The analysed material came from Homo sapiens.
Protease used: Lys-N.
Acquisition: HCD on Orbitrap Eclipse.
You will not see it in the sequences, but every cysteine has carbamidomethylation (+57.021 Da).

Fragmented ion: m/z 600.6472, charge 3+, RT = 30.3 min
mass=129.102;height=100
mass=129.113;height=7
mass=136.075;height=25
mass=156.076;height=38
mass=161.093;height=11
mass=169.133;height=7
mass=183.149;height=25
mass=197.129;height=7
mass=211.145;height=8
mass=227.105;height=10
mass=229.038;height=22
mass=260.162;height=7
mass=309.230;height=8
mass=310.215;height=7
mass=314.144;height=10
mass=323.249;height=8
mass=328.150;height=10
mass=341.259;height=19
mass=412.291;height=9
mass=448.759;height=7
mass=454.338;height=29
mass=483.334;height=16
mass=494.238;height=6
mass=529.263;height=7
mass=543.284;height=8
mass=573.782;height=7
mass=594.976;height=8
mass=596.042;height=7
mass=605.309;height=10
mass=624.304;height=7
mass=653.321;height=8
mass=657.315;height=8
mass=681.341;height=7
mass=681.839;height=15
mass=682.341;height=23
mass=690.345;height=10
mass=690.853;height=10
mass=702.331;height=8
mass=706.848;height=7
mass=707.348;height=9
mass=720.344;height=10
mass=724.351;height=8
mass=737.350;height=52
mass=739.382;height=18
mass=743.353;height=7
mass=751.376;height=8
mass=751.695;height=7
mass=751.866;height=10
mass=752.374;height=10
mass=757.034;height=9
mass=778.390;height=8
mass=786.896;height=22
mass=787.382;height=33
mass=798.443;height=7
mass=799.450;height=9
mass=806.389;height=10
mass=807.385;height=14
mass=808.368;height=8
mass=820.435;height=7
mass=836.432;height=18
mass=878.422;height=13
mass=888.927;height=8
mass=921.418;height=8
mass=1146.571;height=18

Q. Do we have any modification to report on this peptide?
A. None to report.

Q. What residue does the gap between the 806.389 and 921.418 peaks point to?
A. With a residue mass of 115.027, aspartate (D) matches the gap of 115.029.

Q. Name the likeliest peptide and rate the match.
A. KVVPETPKDTRCVEAA
Posterior probability: 0.99

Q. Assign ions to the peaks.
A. y13^2 = 737.35, y14^2 = 786.90, y15^2 = 836.43, y10 = 1146.57, y2 = 161.09, y7 = 806.39, y14-17^2 = 778.39, y8 = 921.42, prec-17^3 = 594.98, b2-17 = 211.15, b3-18 = 309.23, imm R = 129.11, b3-17 = 310.22, b14^2 = 820.44, y10^2 = 573.78, y11^2 = 624.30

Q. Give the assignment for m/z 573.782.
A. At m/z 573.782: y10^2, corresponding to the last 10 residues (PKDTRCVEAA), charge 2+.

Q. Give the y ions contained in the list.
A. y2, y7, y8, y10, y11, y13, y14 and y15.

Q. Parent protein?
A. APC membrane recruitment protein 2 (AMER2, Q8N7J2), residues 467 to 482.

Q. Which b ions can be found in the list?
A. b14.